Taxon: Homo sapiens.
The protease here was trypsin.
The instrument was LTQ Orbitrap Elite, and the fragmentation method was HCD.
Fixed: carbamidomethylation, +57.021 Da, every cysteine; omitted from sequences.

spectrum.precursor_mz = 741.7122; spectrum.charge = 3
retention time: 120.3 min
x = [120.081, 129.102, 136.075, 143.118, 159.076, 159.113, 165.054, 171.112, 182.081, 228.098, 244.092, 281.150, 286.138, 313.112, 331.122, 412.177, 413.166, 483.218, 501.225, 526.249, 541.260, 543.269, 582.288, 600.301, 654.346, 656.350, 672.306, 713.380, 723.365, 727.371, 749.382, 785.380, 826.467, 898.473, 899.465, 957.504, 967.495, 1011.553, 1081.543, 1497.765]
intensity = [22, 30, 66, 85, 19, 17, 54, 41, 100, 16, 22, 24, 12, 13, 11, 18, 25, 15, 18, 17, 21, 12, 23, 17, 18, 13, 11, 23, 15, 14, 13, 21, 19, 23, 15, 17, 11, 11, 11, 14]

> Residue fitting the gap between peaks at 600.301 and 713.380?
Spacing 113.079 -> leucine or isoleucine (L/I), residue mass 113.084.

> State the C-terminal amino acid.
Y, that is, tyrosine.

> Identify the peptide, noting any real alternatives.
* AVDQSVLLMKPDAELSASSVY: 99%

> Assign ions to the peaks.
m/z 182.081: y1
m/z 143.118: a2
m/z 136.075: imm Y
m/z 171.112: b2
m/z 413.166: PDAE internal
m/z 281.150: y2
m/z 713.380: b7
m/z 582.288: b6-H2O
m/z 244.092: DQ internal
m/z 826.467: b8
m/z 159.076: SA internal
m/z 501.225: b5
m/z 600.301: b6
m/z 957.504: b9
m/z 526.249: y5
m/z 483.218: b5-H2O
m/z 1497.765: b14
m/z 749.382: b14^2+
m/z 313.112: DQS-H2O internal
m/z 286.138: b3
m/z 331.122: DQS internal